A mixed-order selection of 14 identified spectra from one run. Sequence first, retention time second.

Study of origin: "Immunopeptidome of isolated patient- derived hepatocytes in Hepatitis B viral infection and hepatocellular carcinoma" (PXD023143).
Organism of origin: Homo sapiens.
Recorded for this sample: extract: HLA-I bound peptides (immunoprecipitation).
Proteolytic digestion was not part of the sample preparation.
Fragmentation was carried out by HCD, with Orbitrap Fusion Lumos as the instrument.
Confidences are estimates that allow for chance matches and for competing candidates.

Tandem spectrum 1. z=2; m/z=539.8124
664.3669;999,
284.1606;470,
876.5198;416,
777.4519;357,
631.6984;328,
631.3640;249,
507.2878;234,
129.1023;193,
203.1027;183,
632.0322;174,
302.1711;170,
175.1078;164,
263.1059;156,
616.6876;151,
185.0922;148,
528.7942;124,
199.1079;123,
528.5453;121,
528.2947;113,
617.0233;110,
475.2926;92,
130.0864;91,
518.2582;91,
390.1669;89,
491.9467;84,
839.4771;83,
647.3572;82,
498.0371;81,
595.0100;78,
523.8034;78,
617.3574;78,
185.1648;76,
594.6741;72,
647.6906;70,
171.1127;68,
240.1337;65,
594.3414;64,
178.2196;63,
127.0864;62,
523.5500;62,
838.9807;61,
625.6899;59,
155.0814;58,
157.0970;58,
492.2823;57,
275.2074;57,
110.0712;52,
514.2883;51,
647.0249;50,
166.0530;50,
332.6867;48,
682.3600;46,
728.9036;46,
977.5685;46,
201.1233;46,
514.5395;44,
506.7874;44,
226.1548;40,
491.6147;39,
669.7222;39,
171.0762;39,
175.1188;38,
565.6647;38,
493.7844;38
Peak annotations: y2+ +KK (275.2074), y4++ +YE (284.1606), y5+ +P (664.3669), y5++ (332.6867), y6+ +I (777.4519), y7+ +V (876.5198), y8+ +T (977.5685), b2+ +TT (203.1027), b3+ +V (302.1711), y1-H2O+ (129.1023), y1-NH3+ (130.0864), b2-H2O+ (185.0922), a2+ (175.1078), internal TV (201.1233), internal PYE (390.1669), internal PYEK (518.2582)
What it could be: {"TTVIPYEKK": 0.99}
Eluted at 35.6 min

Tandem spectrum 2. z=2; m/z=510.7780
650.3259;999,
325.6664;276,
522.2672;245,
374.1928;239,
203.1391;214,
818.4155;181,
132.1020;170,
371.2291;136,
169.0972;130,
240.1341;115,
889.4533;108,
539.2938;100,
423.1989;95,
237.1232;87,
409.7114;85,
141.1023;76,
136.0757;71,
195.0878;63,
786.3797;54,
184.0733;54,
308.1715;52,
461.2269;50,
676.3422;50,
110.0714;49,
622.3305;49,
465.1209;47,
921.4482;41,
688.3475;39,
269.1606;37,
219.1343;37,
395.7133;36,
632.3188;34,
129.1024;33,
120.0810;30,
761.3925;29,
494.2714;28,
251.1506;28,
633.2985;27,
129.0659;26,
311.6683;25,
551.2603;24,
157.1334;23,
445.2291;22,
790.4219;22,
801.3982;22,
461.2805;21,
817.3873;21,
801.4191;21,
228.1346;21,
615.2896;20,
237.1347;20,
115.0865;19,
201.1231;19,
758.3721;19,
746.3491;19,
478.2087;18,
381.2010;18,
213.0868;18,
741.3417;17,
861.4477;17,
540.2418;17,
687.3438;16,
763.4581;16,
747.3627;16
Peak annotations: y1+ +L (132.1020), y2+ +A (203.1391), y4+ +PA (371.2291), b2+ +GH (195.0878), b3+ +L (308.1715), b4+ +D (423.1989), b5+ +V (522.2672), b6+ +Q (650.3259), b6++ (325.6664), b7++ +P (374.1928), b8+ +A (818.4155), b8++ (409.7114), b9+ +A (889.4533), b9++ (445.2291), b6-H2O+ (632.3188), b6-NH3+ (633.2985), a5+ (494.2714), a6+ (622.3305), a8+ (790.4219), internal PA-CO (141.1023), internal PA (169.0972), internal VQ (228.1346), internal PAA (240.1341), internal HL (251.1506), imm. H (110.0714)
What it could be: {"GHLDVQPAAL": 0.99}
Eluted at 53.4 min

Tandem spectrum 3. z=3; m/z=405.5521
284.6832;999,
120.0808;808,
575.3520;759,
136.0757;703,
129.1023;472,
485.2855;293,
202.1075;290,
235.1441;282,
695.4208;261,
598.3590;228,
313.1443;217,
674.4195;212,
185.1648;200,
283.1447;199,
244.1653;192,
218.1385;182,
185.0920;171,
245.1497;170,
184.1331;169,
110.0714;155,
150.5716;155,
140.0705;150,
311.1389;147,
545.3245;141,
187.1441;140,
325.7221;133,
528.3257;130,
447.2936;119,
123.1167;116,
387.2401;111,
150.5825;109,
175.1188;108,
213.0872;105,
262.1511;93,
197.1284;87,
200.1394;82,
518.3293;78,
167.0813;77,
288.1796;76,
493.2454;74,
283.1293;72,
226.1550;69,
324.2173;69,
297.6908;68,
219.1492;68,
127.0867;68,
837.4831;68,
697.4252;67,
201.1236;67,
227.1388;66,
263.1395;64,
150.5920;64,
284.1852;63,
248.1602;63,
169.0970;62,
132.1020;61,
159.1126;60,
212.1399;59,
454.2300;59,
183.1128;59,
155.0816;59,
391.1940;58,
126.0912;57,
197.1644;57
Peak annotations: y2+ +TK (248.1602), y4+ +AK (447.2936), y5+ +A (518.3293), y6+ +G (575.3520), y6++ (288.1796), y7+ +V (674.4195), y8+ +Y (837.4831), y1-H2O+ (129.1023), b2-H2O+ (213.0872), imm. F (120.0808), imm. Y (136.0757)
What it could be: {"ETFYVGAAKTK": 0.99}
Eluted at 38.3 min

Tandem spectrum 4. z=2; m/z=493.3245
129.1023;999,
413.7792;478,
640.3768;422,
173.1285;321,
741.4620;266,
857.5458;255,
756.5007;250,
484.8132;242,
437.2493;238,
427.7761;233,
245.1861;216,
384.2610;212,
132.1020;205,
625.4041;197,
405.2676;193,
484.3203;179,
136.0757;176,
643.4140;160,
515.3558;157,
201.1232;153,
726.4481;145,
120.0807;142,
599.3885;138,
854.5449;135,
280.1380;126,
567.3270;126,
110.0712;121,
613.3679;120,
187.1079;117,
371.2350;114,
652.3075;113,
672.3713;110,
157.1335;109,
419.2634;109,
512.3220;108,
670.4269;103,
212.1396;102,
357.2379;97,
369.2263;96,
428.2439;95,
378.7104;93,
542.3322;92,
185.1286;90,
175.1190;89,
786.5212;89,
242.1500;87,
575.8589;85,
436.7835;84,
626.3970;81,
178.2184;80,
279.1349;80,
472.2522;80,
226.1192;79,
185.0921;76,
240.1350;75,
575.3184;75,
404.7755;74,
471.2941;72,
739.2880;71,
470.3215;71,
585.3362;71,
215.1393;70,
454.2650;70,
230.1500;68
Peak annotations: y1+ +L (132.1020), y2+ +L (245.1861), y5+ +KAA (515.3558), y6+ +Q (643.4140), y7+ +I (756.5007), y8+ +T (857.5458), b2+ +KT (230.1500), b4+ +IQ (471.2941), b5+ +K (599.3885), b6+ +A (670.4269), b7+ +A (741.4620), b7++ (371.2350), b8+ +L (854.5449), b8++ (427.7761), b2-H2O+ (212.1396), b4-NH3+ (454.2650), b8-NH3++ (419.2634), precursor-H2O++ (484.3203), precursor-NH3++ (484.8132), internal KAAL (384.2610)
What it could be: {"KTIQKAALL": 0.99}
Eluted at 39.3 min

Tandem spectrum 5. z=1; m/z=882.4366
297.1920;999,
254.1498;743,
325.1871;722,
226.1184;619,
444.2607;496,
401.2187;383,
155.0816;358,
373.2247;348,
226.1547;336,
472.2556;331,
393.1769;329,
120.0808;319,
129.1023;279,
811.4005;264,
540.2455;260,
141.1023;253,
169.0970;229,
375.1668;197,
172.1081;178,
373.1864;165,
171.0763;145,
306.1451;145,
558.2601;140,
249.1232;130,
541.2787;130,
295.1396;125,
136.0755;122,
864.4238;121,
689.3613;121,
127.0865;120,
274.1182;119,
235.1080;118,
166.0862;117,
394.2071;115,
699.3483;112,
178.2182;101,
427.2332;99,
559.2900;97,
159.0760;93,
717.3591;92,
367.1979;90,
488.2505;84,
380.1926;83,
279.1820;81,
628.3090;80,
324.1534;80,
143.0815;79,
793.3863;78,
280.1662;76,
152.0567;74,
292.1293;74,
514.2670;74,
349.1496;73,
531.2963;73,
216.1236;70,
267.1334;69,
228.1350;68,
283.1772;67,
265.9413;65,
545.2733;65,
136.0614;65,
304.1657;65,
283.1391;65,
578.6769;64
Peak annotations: y1+ +F (166.0862), y2+ +T (267.1334), y3+ +G (324.1534), y5+ +FS (558.2601), y8+ +PGV (811.4005), b2+ +AP (169.0970), b3+ +G (226.1184), b4+ +V (325.1871), b5+ +F (472.2556), b6+ +S (559.2900), b8+ +GT (717.3591), y2-H2O+ (249.1232), y3-H2O+ (306.1451), y4-H2O+ (393.1769), y5-H2O+ (540.2455), y8-H2O+ (793.3863), b6-H2O+ (541.2787), b8-H2O+ (699.3483), a2+ (141.1023), a4+ (297.1920), a5+ (444.2607), a6+ (531.2963), a8+ (689.3613), precursor-H2O+ (864.4238), internal PGV (254.1498), internal FSG-H2O (274.1182), internal FSG (292.1293), internal GVF (304.1657), internal PGVF (401.2187), internal PGVFS (488.2505), internal PGVFSG (545.2733), imm. F (120.0808)
What it could be: {"APGVFSGTF": 0.99}
Eluted at 74.3 min

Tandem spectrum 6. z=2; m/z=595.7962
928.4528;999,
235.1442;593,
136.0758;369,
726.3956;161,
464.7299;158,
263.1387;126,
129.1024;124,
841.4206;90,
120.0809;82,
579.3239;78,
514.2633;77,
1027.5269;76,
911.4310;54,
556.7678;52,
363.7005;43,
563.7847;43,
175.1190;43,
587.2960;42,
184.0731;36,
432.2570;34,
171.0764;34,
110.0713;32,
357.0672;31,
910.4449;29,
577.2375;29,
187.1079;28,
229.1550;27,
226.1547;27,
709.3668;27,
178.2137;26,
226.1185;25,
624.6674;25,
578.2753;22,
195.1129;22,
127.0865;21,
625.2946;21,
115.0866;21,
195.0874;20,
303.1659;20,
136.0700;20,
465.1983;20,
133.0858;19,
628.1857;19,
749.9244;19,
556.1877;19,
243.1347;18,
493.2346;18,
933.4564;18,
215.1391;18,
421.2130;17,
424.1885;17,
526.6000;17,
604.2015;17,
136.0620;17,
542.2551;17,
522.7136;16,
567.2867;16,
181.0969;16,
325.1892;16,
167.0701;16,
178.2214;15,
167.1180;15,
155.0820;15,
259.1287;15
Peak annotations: y1+ +R (175.1190), y3+ +KE (432.2570), y4+ +F (579.3239), y5+ +F (726.3956), y5++ (363.7005), y6+ +D (841.4206), y6++ (421.2130), y7+ +S (928.4528), y7++ (464.7299), y8+ +V (1027.5269), y8++ (514.2633), b2+ +YV (263.1387), b4+ +SD (465.1983), y5-NH3+ (709.3668), y7-H2O+ (910.4449), y7-NH3+ (911.4310), a2+ (235.1442), internal VS (187.1079), imm. F (120.0809), imm. Y (136.0758)
What it could be: {"YVSDFFKER": 0.99}
Eluted at 53.7 min

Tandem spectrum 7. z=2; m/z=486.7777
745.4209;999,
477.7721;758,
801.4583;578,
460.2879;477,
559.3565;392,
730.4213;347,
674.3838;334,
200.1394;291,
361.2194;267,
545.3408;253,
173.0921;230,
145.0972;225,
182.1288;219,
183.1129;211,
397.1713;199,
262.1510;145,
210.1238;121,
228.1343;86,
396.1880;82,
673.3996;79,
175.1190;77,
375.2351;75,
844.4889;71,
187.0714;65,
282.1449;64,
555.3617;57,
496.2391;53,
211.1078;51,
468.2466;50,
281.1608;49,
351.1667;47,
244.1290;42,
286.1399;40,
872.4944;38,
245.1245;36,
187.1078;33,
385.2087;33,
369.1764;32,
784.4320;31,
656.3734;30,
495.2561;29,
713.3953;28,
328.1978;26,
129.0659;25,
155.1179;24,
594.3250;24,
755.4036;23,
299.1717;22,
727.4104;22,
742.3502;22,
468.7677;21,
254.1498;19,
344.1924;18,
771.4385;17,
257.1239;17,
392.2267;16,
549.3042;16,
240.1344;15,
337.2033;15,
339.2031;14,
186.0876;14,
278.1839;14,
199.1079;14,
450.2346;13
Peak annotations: y1+ +R (175.1190), y2+ +S (262.1510), y3+ +V (361.2194), y4+ +V (460.2879), y5+ +V (559.3565), y6+ +D (674.3838), y7+ +A (745.4209), y8+ +V (844.4889), b2+ +QV (228.1343), b3+ +A (299.1717), y2-NH3+ (245.1245), y3-NH3+ (344.1924), y6-H2O+ (656.3734), y7-H2O+ (727.4104), b2-H2O+ (210.1238), b2-NH3+ (211.1078), b3-H2O+ (281.1608), b3-NH3+ (282.1449), b4-H2O+ (396.1880), b4-NH3+ (397.1713), b5-H2O+ (495.2561), b5-NH3+ (496.2391), b6-H2O+ (594.3250), a2+ (200.1394), precursor-H2O++ (477.7721), internal AD (187.0714), internal VS (187.1078), internal VAD (286.1399), internal VADV (385.2087)
What it could be: {"QVADVVVSR": 0.99}
Eluted at 38.8 min

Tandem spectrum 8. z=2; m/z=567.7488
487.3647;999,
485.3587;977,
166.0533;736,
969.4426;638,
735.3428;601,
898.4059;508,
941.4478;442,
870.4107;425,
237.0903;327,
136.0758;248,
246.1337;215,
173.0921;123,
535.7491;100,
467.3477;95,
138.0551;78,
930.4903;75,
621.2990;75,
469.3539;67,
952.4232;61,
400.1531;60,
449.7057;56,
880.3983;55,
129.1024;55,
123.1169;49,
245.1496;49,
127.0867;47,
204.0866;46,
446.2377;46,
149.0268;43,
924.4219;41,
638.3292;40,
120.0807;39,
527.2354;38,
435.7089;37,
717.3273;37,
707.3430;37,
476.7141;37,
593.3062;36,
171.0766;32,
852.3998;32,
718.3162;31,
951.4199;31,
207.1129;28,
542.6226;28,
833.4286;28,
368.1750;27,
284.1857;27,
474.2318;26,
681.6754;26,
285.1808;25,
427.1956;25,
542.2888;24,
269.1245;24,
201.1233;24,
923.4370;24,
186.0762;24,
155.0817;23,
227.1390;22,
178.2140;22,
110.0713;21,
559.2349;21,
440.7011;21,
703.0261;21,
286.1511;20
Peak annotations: y1+ +M(+15.99) (166.0533), y2+ +A (237.0903), y3+ +Y (400.1531), b2+ +ER (286.1511), b4+ +TS (474.2318), b5+ +F (621.2990), b6+ +N (735.3428), b6++ (368.1750), b7+ +Y (898.4059), b7++ (449.7057), b8+ +A (969.4426), y2-CH4SO+ (173.0921), b2-NH3+ (269.1245), b6-H2O+ (717.3273), b6-NH3+ (718.3162), b7-H2O+ (880.3983), b7-H2O++ (440.7011), b8-NH3+ (952.4232), b8-NH3++ (476.7141), a4+ (446.2377), a5+ (593.3062), a6+ (707.3430), a7+ (870.4107), a8+ (941.4478), precursor-CH4SO++ (535.7491), precursor-NH3++ (559.2349), imm. F (120.0807), imm. Y (136.0758)
What it could be: {"ERTSFNYAM(+15.99)": 0.99}
Eluted at 39.4 min

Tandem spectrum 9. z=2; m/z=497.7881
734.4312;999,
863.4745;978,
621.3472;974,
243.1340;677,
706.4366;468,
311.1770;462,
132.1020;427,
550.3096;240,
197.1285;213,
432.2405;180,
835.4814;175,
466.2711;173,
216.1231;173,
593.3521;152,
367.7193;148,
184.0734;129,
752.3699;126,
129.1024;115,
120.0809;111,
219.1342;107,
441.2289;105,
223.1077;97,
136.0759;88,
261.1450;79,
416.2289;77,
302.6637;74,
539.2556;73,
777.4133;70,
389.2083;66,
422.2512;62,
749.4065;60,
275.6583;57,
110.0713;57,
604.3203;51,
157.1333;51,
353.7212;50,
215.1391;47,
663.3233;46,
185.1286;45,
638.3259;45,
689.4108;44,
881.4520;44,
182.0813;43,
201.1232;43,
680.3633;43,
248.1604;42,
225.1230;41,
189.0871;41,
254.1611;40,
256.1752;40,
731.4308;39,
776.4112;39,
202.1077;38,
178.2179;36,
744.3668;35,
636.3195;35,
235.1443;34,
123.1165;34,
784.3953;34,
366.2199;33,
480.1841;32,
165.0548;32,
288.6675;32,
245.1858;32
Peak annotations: y1+ +I (132.1020), y2+ +E (261.1450), b2+ +RP (254.1611), b4+ +PA (422.2512), b5+ +Q (550.3096), b5++ (275.6583), b6+ +A (621.3472), b6++ (311.1770), b7+ +L (734.4312), b7++ (367.7193), b8+ +E (863.4745), b8++ (432.2405), y2-H2O+ (243.1340), b6-NH3+ (604.3203), b6-NH3++ (302.6637), a6+ (593.3521), a7+ (706.4366), a8+ (835.4814), internal AL-CO (157.1333), internal AL (185.1286)
What it could be: {"RPPAQALEI": 0.99}
Eluted at 53.7 min

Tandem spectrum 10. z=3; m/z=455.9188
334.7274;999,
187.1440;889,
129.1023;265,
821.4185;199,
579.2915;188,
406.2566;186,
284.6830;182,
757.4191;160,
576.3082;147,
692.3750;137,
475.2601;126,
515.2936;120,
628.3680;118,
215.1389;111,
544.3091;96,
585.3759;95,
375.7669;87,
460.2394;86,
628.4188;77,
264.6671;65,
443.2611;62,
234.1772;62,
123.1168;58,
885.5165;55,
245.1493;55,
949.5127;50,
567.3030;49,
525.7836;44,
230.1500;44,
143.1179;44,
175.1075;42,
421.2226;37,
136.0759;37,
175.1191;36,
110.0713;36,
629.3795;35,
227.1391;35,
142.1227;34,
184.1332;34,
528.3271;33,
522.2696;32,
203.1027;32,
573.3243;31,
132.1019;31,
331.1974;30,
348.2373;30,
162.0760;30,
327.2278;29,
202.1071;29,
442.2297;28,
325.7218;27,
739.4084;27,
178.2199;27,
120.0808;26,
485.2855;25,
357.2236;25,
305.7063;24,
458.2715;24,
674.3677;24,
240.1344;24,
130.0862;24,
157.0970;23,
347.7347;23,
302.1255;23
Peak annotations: y1+ +R (175.1191), y3+ +VM(+15.99) (421.2226), y4+ +T (522.2696), y5+ +G (579.2915), y6+ +L (692.3750), y7+ +E (821.4185), y8+ +K (949.5127), y8++ (475.2601), y9++ +T (525.7836), y10++ +T (576.3082), b2+ +TI (215.1389), b6+ (674.3677), y3-CH4SO+ (357.2236), y4-CH4SO+ (458.2715), y5-CH4SO+ (515.2936), y7-CH4SO+ (757.4191), y8-CH4SO+ (885.5165), y8-CH4SO++ (443.2611), y10-CH4SO++ (544.3091), y10-H2O++ (567.3030), a2+ (187.1440), internal TTK (331.1974), internal TTKE (460.2394)
What it could be: {"TITTKELGTVM(+15.99)R": 0.99}
Eluted at 38.6 min

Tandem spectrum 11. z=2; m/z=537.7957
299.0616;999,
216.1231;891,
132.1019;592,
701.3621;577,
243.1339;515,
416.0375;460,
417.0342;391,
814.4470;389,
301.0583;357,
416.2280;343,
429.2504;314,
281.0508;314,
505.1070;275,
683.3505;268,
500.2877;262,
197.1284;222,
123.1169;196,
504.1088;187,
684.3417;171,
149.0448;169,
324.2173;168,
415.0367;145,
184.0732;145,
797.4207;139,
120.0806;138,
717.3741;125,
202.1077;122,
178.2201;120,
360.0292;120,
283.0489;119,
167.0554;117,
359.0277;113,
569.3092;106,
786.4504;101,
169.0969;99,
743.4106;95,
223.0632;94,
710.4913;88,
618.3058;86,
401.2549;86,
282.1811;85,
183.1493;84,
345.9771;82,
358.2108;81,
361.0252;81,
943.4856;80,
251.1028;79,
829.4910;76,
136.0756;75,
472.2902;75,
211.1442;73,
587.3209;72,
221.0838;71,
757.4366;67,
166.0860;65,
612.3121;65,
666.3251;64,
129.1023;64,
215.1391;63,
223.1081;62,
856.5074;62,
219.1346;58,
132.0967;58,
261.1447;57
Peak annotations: y1+ +L (132.1019), y2+ +E (261.1447), b2+ +AP (169.0969), b3+ +I (282.1811), b4+ +F (429.2504), b5+ +A (500.2877), b6+ +S (587.3209), b7+ +N (701.3621), b8+ +L (814.4470), b9+ +E (943.4856), y2-H2O+ (243.1339), b6-H2O+ (569.3092), b7-H2O+ (683.3505), b7-NH3+ (684.3417), b8-NH3+ (797.4207), a4+ (401.2549), a5+ (472.2902), a8+ (786.4504), internal PIF (358.2108), imm. F (120.0806)
What it could be: {"APIFASNLEL": 0.99}
Eluted at 85.9 min

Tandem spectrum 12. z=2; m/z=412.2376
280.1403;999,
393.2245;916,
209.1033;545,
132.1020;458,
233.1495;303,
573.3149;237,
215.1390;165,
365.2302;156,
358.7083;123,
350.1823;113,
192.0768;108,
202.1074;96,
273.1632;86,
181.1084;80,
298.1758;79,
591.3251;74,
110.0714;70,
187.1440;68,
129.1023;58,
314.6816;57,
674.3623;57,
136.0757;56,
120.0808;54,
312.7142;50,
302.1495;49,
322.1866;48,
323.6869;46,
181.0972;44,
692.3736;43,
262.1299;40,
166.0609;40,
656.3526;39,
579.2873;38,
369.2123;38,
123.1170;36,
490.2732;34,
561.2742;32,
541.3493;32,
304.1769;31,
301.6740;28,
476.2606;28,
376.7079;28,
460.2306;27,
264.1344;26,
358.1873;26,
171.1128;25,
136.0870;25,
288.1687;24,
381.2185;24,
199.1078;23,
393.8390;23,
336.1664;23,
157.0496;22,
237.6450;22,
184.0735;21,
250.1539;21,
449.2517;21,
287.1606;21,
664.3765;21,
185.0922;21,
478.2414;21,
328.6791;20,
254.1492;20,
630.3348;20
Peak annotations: y1+ +L (132.1020), y2+ +T (233.1495), b2+ +AH (209.1033), b3+ +A (280.1403), b4+ +L (393.2245), b5+ +P (490.2732), b6+ +T (591.3251), b7+ +T (692.3736), y2-H2O+ (215.1390), b3-H2O+ (262.1299), b6-H2O+ (573.3149), b6-H2O++ (287.1606), b7-H2O+ (674.3623), a2+ (181.1084), a4+ (365.2302), a7+ (664.3765), internal PT-CO (171.1128), internal PT-H2O (181.0972), internal PT (199.1078), internal HAL (322.1866), imm. H (110.0714)
What it could be: {"AHALPTTL": 0.99}
Eluted at 49.9 min

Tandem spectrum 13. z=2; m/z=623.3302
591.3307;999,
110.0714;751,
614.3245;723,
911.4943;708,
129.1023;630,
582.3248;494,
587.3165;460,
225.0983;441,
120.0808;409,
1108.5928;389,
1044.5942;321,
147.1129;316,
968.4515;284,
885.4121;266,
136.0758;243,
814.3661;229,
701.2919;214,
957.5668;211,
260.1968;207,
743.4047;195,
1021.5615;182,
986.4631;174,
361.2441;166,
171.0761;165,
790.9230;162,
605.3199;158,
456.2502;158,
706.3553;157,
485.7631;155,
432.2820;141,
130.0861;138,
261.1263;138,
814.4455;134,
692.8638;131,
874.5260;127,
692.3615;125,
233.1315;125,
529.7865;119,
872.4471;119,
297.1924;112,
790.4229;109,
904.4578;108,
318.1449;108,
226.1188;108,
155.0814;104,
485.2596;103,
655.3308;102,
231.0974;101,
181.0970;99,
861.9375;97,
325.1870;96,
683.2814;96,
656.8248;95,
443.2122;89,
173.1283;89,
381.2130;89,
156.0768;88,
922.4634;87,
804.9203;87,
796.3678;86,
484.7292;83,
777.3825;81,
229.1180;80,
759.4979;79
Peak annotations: y1+ +K (147.1129), y2+ +L (260.1968), y3+ +T (361.2441), y4+ +A (432.2820), y7+ +TLL (759.4979), y8+ +D (874.5260), y9+ +M(+15.99) (1021.5615), y10+ +S (1108.5928), b2+ +HS (225.0983), b6+ (701.2919), b8+ +LA (885.4121), b8++ (443.2122), b9+ +T (986.4631), y1-H2O+ (129.1023), y1-NH3+ (130.0861), y9-CH4SO+ (957.5668), y10-CH4SO+ (1044.5942), b6-H2O+ (683.2814), b7-H2O+ (796.3678), b9-CH4SO+ (922.4634), b9-H2O+ (968.4515), b9-H2O++ (484.7292), precursor-CH4SO++ (591.3307), precursor-H2O++ (614.3245), imm. H (110.0714)
What it could be: {"HSM(+15.99)DTLLATLK": 0.99}
Eluted at 52.3 min

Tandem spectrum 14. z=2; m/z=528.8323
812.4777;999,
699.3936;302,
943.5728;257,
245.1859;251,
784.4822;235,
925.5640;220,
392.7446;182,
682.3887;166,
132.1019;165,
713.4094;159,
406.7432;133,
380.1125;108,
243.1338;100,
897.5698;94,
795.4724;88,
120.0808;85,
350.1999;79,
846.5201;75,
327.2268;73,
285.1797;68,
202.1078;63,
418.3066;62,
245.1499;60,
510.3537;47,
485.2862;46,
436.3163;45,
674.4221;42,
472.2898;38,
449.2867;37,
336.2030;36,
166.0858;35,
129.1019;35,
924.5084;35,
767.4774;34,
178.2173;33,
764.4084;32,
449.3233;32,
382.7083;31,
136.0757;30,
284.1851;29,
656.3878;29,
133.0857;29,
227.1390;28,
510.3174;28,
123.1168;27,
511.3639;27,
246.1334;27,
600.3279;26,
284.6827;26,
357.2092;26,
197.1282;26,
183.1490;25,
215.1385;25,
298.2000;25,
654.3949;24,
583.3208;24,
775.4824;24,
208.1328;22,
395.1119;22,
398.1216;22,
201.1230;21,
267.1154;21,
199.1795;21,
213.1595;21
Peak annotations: y1+ +L (132.1019), y2+ +L (245.1859), y7+ (775.4824), y8+ +A (846.5201), y9+ +P (943.5728), y9++ (472.2898), b6+ (656.3878), b7+ +G (713.4094), b7++ (357.2092), b8+ +V (812.4777), b8++ (406.7432), b9+ +L (925.5640), a2+ (183.1490), a8+ (784.4822), a9+ (897.5698), internal VL (213.1595), internal PARFAG (600.3279), imm. F (120.0808)
What it could be: {"IPARFAGVLL": 0.99}
Eluted at 77.0 min